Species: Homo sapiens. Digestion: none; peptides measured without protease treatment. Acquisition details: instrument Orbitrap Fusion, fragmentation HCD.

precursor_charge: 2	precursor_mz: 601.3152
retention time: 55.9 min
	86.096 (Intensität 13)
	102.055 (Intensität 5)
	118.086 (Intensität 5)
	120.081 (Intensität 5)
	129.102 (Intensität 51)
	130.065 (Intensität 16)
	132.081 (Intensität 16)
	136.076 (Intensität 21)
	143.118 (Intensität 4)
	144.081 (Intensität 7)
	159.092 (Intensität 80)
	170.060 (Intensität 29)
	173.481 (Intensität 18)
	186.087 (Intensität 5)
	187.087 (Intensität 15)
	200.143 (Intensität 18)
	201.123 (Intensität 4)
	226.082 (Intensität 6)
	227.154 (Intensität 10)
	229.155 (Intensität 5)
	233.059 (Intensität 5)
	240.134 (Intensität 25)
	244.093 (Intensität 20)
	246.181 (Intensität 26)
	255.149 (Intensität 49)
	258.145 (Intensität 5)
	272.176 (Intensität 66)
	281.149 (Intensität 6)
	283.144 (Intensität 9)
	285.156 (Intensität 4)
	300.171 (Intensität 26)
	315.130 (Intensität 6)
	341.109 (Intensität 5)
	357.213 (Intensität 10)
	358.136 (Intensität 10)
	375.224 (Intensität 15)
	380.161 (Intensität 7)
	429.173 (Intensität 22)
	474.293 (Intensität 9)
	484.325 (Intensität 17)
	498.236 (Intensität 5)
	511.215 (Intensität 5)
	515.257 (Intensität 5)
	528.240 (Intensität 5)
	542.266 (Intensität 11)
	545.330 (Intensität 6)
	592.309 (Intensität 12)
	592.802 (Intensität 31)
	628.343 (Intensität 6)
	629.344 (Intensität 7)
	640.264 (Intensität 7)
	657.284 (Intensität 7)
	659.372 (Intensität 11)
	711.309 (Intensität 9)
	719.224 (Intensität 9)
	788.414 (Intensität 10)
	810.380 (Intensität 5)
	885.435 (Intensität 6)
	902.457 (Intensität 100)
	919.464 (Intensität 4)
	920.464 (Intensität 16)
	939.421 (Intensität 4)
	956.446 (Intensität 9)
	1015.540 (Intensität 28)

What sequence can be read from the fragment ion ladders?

The precursor m/z of 601.3152 at charge 2+ translates to a neutral mass of 1200.616 Da.

y series, read from the C-terminus, starting from water plus a proton (19.018):
y1 118.086: +99.068 = V
y2 246.181: +128.095 = K
y3 375.224: +129.043 = E
y4 474.293: +99.069 = V
y5 545.330: +71.037 = A
y6 659.372: +114.042 = N
y7 788.414: +129.042 = E
y8 902.457: +114.043 = N
y9 1015.540: +113.083 = L/I
What remains between the final y ion and the whole peptide (MH+)? 186.08 = W

From the N-terminus, the b series, with one proton (1.007) as its origin:
b2 300.171: +299.164 = maybe L/I + W; order not shown
b 956.446: +656.275 = an unread stretch
Mass difference, last b ion to MH+ minus H2O: 227.17 = maybe K + V; order not shown

Assigned peptide WLNENAVEKV, theoretical mass 1200.614 Da. The masses do not tell L from I, so that choice is not read from the ladders.

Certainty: very high, 99%
Peak assignments: 118.086 = y1 +V, 246.181 = y2 +K, 375.224 = y3 +E, 474.293 = y4 +V, 545.330 = y5 +A, 659.372 = y6 +N, 788.414 = y7 +E, 902.457 = y8 +N, 1015.540 = y9 +L, 300.171 = b2 +WL, 956.446 = b8, 229.155 = y2-NH3, 357.213 = y3-H2O, 885.435 = y8-NH3, 711.309 = b6-NH3, 810.380 = b7-NH3, 939.421 = b8-NH3, 272.176 = a2, 592.309 = prec-H2O^2, 592.802 = prec-NH3^2, 186.087 = internal NA, 226.082 = internal NE-H2O, 240.134 = internal EK-H2O, 244.093 = internal NE, 258.145 = internal EK, 285.156 = internal NAV, 315.130 = internal ENA, 358.136 = internal NEN, 429.173 = internal NENA, 86.096 = L/I immonium, 102.055 = E immonium, 159.092 = W immonium